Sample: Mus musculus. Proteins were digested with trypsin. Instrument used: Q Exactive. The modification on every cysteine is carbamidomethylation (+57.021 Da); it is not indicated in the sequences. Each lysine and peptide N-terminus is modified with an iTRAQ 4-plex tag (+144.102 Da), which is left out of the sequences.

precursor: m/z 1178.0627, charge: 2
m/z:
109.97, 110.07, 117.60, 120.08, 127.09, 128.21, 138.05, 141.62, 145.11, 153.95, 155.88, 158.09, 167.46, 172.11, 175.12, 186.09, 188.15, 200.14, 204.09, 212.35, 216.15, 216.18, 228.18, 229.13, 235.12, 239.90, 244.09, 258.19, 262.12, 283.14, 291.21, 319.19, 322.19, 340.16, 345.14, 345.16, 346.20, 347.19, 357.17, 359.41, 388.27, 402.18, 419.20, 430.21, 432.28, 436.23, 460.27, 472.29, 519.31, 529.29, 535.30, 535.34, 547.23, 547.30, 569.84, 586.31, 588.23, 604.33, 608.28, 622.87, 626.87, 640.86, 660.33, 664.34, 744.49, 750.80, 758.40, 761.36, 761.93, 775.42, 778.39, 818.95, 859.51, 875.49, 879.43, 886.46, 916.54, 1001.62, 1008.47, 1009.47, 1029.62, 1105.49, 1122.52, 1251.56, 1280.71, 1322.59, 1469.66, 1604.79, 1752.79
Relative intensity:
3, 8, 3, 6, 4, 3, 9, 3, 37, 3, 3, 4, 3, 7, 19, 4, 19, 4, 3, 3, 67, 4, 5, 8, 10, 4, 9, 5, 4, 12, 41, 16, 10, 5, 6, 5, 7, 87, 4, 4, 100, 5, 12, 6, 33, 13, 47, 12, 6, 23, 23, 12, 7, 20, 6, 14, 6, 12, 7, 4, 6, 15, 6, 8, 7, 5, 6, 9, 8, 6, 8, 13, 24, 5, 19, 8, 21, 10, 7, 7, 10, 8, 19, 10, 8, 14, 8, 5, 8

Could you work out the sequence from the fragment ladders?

For the precursor at m/z 1178.0627 in charge state 2+, the neutral mass is 2354.111 Da.

Reading from the C-terminal end, the y series starts at water plus a proton (19.018):
y1 175.12: +156.10 = R
y2 322.19: +147.07 = F
y3 436.23: +114.04 = N
y4 535.30: +99.07 = V
y5 664.34: +129.04 = E
y6 778.39: +114.05 = N
y7 879.43: +101.04 = T
y8 1008.47: +129.04 = E
y9 1122.52: +114.05 = N
y10 1251.56: +129.04 = E
y11 1322.59: +71.03 = A
y12 1469.66: +147.07 = F
From the last y ion up to MH+: 885.46 = a gap of unknown composition

The b ladder begins at 1.007 (a proton) and is read from the N-terminus:
b1 216.15: +215.14 = A with the terminal +144.10
b2 347.19: +131.04 = M
b3 460.27: +113.08 = L/I
b4 547.30: +87.03 = S
b5 604.33: +57.03 = G
b7 758.40: +154.07 = possibly G + P
b8 886.46: +128.06 = Q

The steps fix AMLSG{154.07}QFAENETNEVNFR, where a mass stands for residues that they leave open. Any L could be I.

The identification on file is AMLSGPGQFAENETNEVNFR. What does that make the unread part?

154.07: PG, 154.074 by calculation
Its calculated mass is 2354.108 Da, and the precursor gives 2354.111.

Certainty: 99%
Fragment ions: [(120.08, "F immonium"), (145.11, "whole tag"), (158.09, "y1-NH3"), (175.12, "y1"), (186.09, "int(GQ)"), (188.15, "a1"), (216.15, "b1"), (244.09, "int(EN)"), (262.12, "int(NF)"), (283.14, "int(PGQ)"), (319.19, "a2"), (322.19, "y2"), (340.16, "int(GPGQ)"), (345.14, "int(NET)"), (347.19, "b2"), (419.20, "y3-NH3"), (430.21, "int(PGQF)"), (432.28, "a3"), (436.23, "y3"), (460.27, "b3"), (519.31, "a4"), (529.29, "b4-H2O"), (535.30, "y4"), (547.30, "b4"), (586.31, "b5-H2O"), (604.33, "b5"), (664.34, "y5"), (758.40, "b7"), (761.36, "y6-NH3"), (778.39, "y6"), (879.43, "y7"), (886.46, "b8"), (1008.47, "y8"), (1009.47, "y8 13C"), (1105.49, "y9-NH3"), (1122.52, "y9"), (1251.56, "y10"), (1322.59, "y11"), (1469.66, "y12")]